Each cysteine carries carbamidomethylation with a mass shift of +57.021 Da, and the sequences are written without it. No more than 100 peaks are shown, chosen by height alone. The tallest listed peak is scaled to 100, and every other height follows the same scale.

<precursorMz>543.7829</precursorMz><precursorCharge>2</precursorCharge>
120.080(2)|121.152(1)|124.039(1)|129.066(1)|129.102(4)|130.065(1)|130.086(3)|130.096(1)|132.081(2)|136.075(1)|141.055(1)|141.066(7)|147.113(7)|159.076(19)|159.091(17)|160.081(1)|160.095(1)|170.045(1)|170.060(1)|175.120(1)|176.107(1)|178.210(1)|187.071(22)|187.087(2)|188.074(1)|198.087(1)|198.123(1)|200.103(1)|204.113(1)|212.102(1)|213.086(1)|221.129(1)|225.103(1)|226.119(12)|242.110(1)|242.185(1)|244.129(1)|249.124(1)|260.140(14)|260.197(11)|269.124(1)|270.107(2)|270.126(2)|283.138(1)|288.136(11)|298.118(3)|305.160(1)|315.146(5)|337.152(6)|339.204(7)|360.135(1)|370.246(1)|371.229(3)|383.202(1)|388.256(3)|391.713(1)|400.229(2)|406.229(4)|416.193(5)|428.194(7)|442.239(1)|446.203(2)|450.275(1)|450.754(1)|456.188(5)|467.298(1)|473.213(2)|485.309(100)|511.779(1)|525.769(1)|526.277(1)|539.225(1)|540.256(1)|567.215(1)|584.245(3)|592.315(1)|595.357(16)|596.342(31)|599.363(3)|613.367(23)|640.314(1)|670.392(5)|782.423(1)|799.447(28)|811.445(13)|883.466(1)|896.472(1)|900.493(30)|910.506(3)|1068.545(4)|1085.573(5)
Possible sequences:
- GETWQPQLK 99%
Formula: C49H75N13O15
Calculated mass: 1085.5506 Da
Bond coverage: 7 of 8
Measured neutral mass: 1085.551 Da
Ion assignments: y4+ (485.309), y5-NH3+ (596.342), y7+ (900.493), y6+ (799.447), y5+ (613.367), b2+ (187.071), a2+ (159.076), imm W (159.091), int(TW-CO) (260.140), int(QP) (226.119), int(TW) (288.136), y2+ (260.197), y1+ (147.113), int(PQL) (339.204), int(WQ) (315.146), b4-H2O+ (456.188), int(TWQ) (416.193), y1-H2O+ (129.102), b5-H2O+ (584.245), y1-NH3+ (130.086), y3+ (388.256), y3-NH3+ (371.229), y6++ (400.229), b3-H2O+ (270.107), int(TW-H2O) (270.126), y6-NH3++ (391.713), y4-H2O+ (467.298), y7++ (450.754), y7-NH3++ (442.239), y3-H2O+ (370.246), y7-NH3+ (883.466), int(WQPQ) (540.256), y6-NH3+ (782.423), b2+ M+1 (188.074), imm W M+1 (160.095), y2-H2O+ (242.185), a2+ M+1 (160.081), int(QP-CO) (198.123)

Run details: The study covers Spodoptera frugiperda and Trichoplusia ni. Recorded for this sample: strain: High Five; material: cells; extract: tryptic peptides, high pH reversed-phase prefractionated; method: MaxQuant Andromeda peak list, HCD FTMS. enzyme=trypsin. Fragment peaks have been charge-reduced to 1+ wherever their charge could be determined.